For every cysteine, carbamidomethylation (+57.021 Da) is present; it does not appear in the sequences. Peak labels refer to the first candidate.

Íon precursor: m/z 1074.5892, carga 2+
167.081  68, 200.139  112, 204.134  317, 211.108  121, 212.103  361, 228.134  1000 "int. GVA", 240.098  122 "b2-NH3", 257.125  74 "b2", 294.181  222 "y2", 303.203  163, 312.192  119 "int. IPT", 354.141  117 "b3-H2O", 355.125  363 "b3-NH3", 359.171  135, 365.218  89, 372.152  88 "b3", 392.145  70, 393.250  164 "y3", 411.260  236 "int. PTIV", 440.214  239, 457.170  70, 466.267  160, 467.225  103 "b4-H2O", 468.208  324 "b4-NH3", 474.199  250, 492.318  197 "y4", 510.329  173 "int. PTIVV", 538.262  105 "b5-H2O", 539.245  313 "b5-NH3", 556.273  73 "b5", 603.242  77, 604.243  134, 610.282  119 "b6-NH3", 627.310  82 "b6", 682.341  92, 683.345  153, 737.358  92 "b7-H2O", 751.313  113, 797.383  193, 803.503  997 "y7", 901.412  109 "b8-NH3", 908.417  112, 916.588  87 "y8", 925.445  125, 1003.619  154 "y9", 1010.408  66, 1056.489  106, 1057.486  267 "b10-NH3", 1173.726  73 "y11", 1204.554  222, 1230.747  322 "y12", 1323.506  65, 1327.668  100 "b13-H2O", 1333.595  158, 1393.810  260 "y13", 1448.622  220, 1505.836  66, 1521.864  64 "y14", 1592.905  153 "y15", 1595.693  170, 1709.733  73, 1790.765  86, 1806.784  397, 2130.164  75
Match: QQDLAAQYGVASIPTIVVFK
How sure: confident
PTMs: none
Molecular formula: C99H158N24O29
Share of listed intensity explained: 58%
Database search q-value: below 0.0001
Protein match: Thioredoxin (trxA, A0A0B7GX02)
Order not shown by the fragments: L4-A5, V10-A11, P14-I16, F19-K20

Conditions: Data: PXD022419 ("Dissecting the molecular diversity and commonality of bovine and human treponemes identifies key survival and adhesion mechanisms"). Experimental condition: organism: Treponema phagedenis; material: cell pellet. Digestion: trypsin. Measurements were performed with Q Exactive as the instrument.